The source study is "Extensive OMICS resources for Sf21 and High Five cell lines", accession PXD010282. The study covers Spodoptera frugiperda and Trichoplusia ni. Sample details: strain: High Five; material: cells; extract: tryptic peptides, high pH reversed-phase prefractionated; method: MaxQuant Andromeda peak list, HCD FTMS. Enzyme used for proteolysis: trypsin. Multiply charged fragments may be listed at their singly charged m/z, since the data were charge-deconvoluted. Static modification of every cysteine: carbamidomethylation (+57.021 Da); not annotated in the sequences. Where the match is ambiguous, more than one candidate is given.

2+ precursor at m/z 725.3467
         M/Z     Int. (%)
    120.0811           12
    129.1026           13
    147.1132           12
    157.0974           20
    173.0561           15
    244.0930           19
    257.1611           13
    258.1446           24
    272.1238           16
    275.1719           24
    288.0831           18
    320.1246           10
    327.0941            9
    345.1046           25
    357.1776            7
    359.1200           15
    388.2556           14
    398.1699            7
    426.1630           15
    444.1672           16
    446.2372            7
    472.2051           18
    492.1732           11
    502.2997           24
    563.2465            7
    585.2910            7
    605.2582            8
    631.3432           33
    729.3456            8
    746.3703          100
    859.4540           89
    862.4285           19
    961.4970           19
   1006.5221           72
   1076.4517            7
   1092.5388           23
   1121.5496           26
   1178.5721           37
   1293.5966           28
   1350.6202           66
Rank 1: VGDGDFLDENIQK
Match probability: 0.99
Alternatives: n/a
PTMs: none
Formula: C62H96N16O24
Calculated monoisotopic mass: 1448.6783 Da
Precursor error: +0.4 ppm
Explained intensity: 85%
Bonds covered: 12 of 12
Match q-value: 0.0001
Stretches of unproven order: none
Peak identities: {"immonium F": 120.0811, "a2": 129.1026, "y1": 147.1132, "b2": 157.0974, "int GD": 173.0561, "int EN": 244.0930, "y2-H2O": 257.1611, "y2-NH3": 258.1446, "b3": 272.1238, "y2": 275.1719, "int DGD": 288.0831, "int GDF": 320.1246, "int GDGD": 345.1046, "int ENI": 357.1776, "int DEN": 359.1200, "y3": 388.2556, "b5-H2O": 426.1630, "int LDEN": 472.2051, "y4": 502.2997, "y5": 631.3432, "y6-NH3": 729.3456, "y6": 746.3703, "y7": 859.4540, "y8": 1006.5221, "y9": 1121.5496, "y10": 1178.5721, "y11": 1293.5966, "y12": 1350.6202}